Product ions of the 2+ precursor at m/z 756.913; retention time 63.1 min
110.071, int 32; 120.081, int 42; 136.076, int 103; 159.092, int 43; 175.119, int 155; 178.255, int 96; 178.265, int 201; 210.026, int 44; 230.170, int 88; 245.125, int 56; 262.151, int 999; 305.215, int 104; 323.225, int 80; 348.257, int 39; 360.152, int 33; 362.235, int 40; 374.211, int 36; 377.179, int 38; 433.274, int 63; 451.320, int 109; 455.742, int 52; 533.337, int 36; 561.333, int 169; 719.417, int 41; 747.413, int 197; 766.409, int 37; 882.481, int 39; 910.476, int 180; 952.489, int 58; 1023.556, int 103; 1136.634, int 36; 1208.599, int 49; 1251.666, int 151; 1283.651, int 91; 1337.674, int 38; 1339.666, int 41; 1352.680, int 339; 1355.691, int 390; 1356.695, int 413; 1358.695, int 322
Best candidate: [+304.2071]-GAQWYLIDSR - 0.99
Molecular formula: C63[13C]7H106N16[15N]2O19
Intensity explained: 52%
Bonds covered: 9 of 9
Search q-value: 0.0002
From protein: Ubiquitin carboxyl-terminal hydrolase 4 (Usp4, P35123)
Protein positions: 31-40
Organism: Mus musculus
Peak assignments: immonium Y = 136.076; immonium W = 159.092; y1 = 175.119; y2-NH3 = 245.125; y2 = 262.151; whole tag = 305.215; y3-NH3 = 360.152; b1 = 362.235; y3 = 377.179; b2 = 433.274; a3 = 533.337; b3 = 561.333; a4 = 719.417; b4 = 747.413; y6 = 766.409; a5 = 882.481; b5 = 910.476; y7 = 952.489; b6 = 1023.556; b7 = 1136.634; b8 = 1251.666

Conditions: Taxonomy: Mus musculus. Sample conditions: material: heart. The digesting enzyme was trypsin. The mass spectrometer used was Orbitrap Fusion Lumos, with HCD as the fragmentation method.